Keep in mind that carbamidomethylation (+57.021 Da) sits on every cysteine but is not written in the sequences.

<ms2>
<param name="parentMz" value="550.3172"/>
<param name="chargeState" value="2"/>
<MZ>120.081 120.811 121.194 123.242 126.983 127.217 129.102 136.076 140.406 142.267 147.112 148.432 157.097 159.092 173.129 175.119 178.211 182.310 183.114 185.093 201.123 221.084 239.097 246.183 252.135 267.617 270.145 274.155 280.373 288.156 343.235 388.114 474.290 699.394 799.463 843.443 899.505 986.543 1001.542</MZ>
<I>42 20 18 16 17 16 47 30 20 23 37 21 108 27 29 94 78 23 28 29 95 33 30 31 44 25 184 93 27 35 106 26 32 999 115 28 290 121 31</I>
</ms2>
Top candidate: LSSLPQIWR
Confidence: 99%
Modifications: none
Precursor error: +1.2 ppm
Explained intensity: 62%
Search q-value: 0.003
Observed mass: 1098.620 Da
Order taken from the database: P5-W8
Ions assigned:
175.119: y1
699.394: y5
899.505: y7
986.543: y8
201.123: b2
288.156: b3
183.114: b2-H2O
270.145: b3-H2O
173.129: a2
159.092: imm W

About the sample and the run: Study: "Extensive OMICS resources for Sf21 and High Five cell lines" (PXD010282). The study covers Spodoptera frugiperda and Trichoplusia ni. Sample conditions: strain: High Five; material: cells; extract: tryptic peptides, high pH reversed-phase prefractionated; method: MaxQuant Andromeda peak list, HCD FTMS. Proteins were digested with trypsin. The peak lists were processed by MaxQuant, which moves fragments of known charge to their 1+ m/z.